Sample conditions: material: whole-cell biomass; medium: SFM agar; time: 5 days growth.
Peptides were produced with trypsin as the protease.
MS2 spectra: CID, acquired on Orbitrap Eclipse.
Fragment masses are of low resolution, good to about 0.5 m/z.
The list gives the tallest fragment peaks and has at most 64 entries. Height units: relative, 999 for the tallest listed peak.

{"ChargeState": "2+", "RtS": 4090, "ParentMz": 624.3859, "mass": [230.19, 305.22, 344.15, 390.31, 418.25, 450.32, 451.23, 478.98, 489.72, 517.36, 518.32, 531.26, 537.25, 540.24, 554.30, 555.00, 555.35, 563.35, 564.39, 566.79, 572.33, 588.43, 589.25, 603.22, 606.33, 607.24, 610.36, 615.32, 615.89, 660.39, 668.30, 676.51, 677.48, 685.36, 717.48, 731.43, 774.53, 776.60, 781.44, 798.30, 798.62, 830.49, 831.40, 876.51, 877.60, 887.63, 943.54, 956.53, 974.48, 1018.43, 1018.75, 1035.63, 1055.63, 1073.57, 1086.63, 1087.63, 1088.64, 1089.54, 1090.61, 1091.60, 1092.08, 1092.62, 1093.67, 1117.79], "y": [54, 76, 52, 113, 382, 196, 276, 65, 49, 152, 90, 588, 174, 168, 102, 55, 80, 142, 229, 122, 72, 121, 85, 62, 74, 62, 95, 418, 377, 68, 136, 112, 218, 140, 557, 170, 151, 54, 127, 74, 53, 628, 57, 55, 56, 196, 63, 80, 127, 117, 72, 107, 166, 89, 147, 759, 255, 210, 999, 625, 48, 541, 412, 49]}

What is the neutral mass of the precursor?
The expression (m/z − 1.00728) × 2 evaluates to 1246.757 Da.

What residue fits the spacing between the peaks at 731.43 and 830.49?
That is a gap of 99.06, so it matches valine (V) (residue mass 99.07).

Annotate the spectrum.
y3-NH3 344.15, a1 390.31, b1 418.25, b2 517.36, y5 531.26, b3 588.43, precursor-H2O++ 615.32, y6 660.39, b4 717.48, y7 731.43, b5 774.53, y8 830.49, y8 13C 831.40, b6 887.63, b7-H2O 956.53, b7 974.48, b8-H2O 1055.63, b8 1073.57

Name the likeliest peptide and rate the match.
(+304.21)-IVAEGLSVR - confident

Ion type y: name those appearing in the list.
y5, y6, y7 and y8.

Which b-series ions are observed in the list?
b1, b2, b3, b4, b5, b6, b7 and b8.